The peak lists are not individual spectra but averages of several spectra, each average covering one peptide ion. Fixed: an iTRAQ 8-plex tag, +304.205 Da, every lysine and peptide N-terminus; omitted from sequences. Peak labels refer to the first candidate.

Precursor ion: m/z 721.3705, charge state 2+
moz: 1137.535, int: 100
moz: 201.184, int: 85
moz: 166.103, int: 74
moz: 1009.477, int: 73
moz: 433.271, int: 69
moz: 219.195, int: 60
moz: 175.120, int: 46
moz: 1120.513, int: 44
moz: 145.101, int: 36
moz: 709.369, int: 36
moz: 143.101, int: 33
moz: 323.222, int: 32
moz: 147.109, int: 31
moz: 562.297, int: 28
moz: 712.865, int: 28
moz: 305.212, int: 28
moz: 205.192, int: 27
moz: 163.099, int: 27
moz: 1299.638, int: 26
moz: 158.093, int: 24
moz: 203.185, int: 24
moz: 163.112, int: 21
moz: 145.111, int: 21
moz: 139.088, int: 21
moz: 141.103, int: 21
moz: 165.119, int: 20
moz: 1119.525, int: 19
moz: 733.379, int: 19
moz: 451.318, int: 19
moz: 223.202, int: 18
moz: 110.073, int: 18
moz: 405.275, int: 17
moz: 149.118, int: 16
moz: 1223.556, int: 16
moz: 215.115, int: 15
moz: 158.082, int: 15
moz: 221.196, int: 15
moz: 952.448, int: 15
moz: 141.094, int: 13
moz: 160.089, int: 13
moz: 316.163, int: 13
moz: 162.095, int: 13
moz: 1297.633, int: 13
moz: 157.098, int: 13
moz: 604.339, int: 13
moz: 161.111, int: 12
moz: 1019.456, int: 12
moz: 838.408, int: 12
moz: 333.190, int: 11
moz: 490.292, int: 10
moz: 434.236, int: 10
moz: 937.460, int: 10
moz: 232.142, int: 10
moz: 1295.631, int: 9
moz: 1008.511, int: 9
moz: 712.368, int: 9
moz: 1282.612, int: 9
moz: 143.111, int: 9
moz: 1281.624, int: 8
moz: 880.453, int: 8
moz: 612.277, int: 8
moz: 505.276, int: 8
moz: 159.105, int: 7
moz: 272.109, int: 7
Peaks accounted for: 158.093: y1-NH3, 175.120: y1, 215.115: y2-NH3, 232.142: y2, 305.212: intact tag, 316.163: y3-NH3, 333.190: y3, 405.275: a1, 433.271: b1, 434.236: y4, 490.292: b2, 505.276: y5, 562.297: y6, 604.339: b3, 709.369: y7, 712.368: precursor-H2O++, 712.865: precursor-NH3++, 733.379: b4, 838.408: y8, 880.453: b5, 937.460: b6, 952.448: y9, 1008.511: b7, 1009.477: y10
Proposed peptides:
1. QGNEFGATTGR [99%]
Mods: only the fixed ones
Theoretical neutral mass: 1440.7264 Da
Explained intensity: 35%
Order not shown by the fragments: none

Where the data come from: Biological source: Escherichia coli. The peptide ions were fragmented by HCD.